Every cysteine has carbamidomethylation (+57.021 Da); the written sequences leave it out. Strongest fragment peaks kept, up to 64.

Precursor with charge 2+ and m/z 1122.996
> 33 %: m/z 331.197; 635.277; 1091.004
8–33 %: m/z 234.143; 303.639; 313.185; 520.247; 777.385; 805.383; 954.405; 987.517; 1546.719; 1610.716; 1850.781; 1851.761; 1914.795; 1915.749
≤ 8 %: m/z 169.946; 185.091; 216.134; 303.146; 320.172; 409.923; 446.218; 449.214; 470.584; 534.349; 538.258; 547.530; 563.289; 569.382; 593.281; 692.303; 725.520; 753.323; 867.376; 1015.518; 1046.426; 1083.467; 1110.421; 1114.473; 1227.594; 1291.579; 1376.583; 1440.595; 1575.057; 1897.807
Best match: YREAN[+0.9840]GLPIM[+15.9949]ESNCFDPSK
How sure: 99%
PTMs: deamidation on N5 and oxidation on M10
Monoisotopic mass: 2243.9827 Da
Bonds covered: 14 of 18
Protein's organism: Homo sapiens
Neutral mass: 2243.977 Da
Residues whose order the peaks leave open: Y1-R2, P8-I9, M10-E11, S18-K19
What each peak is: 635.277 is b5, 331.197 is y3, 1091.004 is precursor-CH4SO++, 805.383 is b7, 1914.795 is b16, 1546.719 is y14-CH4SO, 234.143 is y2, 1610.716 is y14, 520.247 is b4, 777.385 is a7, 987.517 is a9, 954.405 is y8, 313.185 is y3-H2O, 1440.595 is y12, 303.146 is b2-NH3, 1291.579 is b11, 1015.518 is b9, 753.323 is y6, 185.091 is int PS, 692.303 is b6, 1227.594 is b11-CH4SO, 867.376 is y7, 216.134 is y2-H2O, 1114.473 is precursor-NH3++, 449.214 is b3, 593.281 is y5, 1897.807 is b16-NH3, 446.218 is y4, 320.172 is b2

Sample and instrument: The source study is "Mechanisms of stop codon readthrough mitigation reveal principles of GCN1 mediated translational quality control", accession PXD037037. The study covers Caenorhabditis elegans and Homo sapiens. The digesting enzyme was trypsin. Fragment spectra were generated by HCD and measured on Q Exactive HF.